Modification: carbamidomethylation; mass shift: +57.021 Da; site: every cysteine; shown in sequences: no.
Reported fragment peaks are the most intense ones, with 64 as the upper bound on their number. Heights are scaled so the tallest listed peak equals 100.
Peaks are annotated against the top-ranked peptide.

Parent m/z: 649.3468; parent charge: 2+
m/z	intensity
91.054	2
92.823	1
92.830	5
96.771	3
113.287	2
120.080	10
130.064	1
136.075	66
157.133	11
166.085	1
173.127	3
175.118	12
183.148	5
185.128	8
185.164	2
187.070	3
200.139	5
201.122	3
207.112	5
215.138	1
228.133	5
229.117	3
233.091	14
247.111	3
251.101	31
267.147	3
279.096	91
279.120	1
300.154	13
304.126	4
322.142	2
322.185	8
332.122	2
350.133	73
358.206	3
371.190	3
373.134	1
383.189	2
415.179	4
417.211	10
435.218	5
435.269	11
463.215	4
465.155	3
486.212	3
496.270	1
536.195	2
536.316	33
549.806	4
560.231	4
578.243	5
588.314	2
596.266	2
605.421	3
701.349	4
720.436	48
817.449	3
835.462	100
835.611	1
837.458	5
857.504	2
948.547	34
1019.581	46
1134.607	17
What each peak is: y1 +R 175.12, y2 +F 322.19, y3 +L 435.27, y4 +T 536.32, y6 +AL 720.44, y7 +D 835.46, y8 +L 948.55, y9 +A 1019.58, y10 +D 1134.61, b2 +YD 279.10, b3 +A 350.13, b4 +L 463.22, b5 +D 578.24, y7-H2O 817.45, b3-H2O 332.12, b5-H2O 560.23, a2 251.10, a3 322.14, a4 435.22, AL-CO internal 157.13, AL internal 185.13, DA internal 187.07, LD-CO internal 201.12, LT internal 215.14, LD internal 229.12, DAL internal 300.15, ALDA internal 371.19, DALD internal 415.18, imm F 120.08, imm Y 136.08
Proposed sequence: YDALDALTLFR
P(correct): 90%
Mods: none; Formula: C60H92N14O18; Monoisotopic mass: 1296.6714 Da; Cleavages seen: 9 of 10; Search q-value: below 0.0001; Neutral mass: 1296.679 Da; Residues whose order the peaks leave open: A6-L7

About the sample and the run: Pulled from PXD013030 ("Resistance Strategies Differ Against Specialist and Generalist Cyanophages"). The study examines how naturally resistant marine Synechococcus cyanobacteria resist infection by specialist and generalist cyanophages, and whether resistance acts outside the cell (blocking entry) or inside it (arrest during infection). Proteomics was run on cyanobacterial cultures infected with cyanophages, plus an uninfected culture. The sample: organism: Synechococcus; treatment: cyanophage infection. Digestion: trypsin. How were the spectra acquired? On Q Exactive, using HCD.